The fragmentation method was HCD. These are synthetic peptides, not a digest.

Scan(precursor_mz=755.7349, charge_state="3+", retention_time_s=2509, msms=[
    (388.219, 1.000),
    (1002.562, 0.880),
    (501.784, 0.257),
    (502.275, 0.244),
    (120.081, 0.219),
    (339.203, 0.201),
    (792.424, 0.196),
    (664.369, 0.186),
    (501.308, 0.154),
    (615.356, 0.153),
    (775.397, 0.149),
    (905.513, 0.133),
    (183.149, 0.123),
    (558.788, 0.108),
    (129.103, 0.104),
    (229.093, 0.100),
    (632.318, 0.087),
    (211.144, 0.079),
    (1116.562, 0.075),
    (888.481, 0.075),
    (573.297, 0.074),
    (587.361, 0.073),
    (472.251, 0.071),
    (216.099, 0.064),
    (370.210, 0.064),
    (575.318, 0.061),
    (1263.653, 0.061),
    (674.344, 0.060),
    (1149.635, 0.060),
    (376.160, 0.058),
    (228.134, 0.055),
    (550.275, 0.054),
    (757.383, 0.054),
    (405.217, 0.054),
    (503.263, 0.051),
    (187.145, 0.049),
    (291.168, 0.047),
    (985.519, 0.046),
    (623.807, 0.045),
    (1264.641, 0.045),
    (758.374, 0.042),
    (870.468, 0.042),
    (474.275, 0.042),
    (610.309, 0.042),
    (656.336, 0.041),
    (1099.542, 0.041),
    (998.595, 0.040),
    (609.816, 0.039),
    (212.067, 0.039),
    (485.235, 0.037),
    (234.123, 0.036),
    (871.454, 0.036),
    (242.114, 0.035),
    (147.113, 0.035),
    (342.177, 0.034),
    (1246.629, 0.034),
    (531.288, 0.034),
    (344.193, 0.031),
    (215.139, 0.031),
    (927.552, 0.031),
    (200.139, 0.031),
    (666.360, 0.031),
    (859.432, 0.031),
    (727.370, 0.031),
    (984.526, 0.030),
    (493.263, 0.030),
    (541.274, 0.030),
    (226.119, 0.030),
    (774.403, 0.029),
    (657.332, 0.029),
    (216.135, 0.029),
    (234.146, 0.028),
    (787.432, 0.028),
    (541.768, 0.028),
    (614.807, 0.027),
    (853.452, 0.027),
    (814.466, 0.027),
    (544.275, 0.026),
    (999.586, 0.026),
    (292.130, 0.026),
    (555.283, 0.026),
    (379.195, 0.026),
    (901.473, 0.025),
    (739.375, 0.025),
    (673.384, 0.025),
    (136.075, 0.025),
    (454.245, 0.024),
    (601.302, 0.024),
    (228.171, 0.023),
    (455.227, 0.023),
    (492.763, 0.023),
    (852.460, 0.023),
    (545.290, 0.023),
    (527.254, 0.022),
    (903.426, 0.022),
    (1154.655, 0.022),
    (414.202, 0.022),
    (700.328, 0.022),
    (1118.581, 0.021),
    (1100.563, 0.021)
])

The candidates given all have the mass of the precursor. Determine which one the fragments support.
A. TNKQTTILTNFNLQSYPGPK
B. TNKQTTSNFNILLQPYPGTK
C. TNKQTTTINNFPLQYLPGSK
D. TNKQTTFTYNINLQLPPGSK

Option C.

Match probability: 0.99
What each peak is:
m/z 147.11: y1 +K
m/z 234.15: y2 +S
m/z 291.17: y3 +G
m/z 388.22: y4 +P
m/z 501.31: y5 +L
m/z 664.37: y6 +Y
m/z 792.42: y7 +Q
m/z 905.51: y8 +L
m/z 1002.56: y9 +P
m/z 501.78: y9++
m/z 1149.64: y10 +F
m/z 575.32: y10++
m/z 216.10: b2 +TN
m/z 344.19: b3 +K
m/z 472.25: b4 +Q
m/z 573.30: b5 +T
m/z 674.34: b6 +T
m/z 775.40: b7 +T
m/z 888.48: b8 +I
m/z 1116.56: b10 +NN
m/z 558.79: b10++
m/z 1263.65: b11 +F
m/z 632.32: b11++
m/z 129.10: y1-H2O
m/z 216.14: y2-H2O
m/z 370.21: y4-H2O
m/z 774.40: y7-H2O
m/z 985.52: y9-NH3
m/z 493.26: y9-NH3++
m/z 787.43: y14-H2O++
m/z 454.25: b4-H2O
m/z 455.23: b4-NH3
m/z 555.28: b5-H2O
m/z 656.34: b6-H2O
m/z 657.33: b6-NH3
m/z 757.38: b7-H2O
m/z 758.37: b7-NH3
m/z 379.20: b7-H2O++
m/z 870.47: b8-H2O
m/z 871.45: b8-NH3
m/z 984.53: b9-H2O
m/z 492.76: b9-H2O++
m/z 1099.54: b10-NH3
m/z 550.28: b10-NH3++
m/z 1246.63: b11-NH3
m/z 623.81: b11-NH3++
m/z 183.15: internal PL-CO
m/z 187.15: internal TI-CO
m/z 200.14: internal IN-CO
m/z 211.14: internal PL
m/z 215.14: internal TI
m/z 228.13: internal IN
m/z 229.09: internal NN
m/z 242.11: internal PGS
m/z 292.13: internal QY
m/z 339.20: internal PLQ
m/z 342.18: internal INN
m/z 376.16: internal NNF
m/z 405.22: internal LQY
m/z 120.08: F immonium
m/z 136.08: Y immonium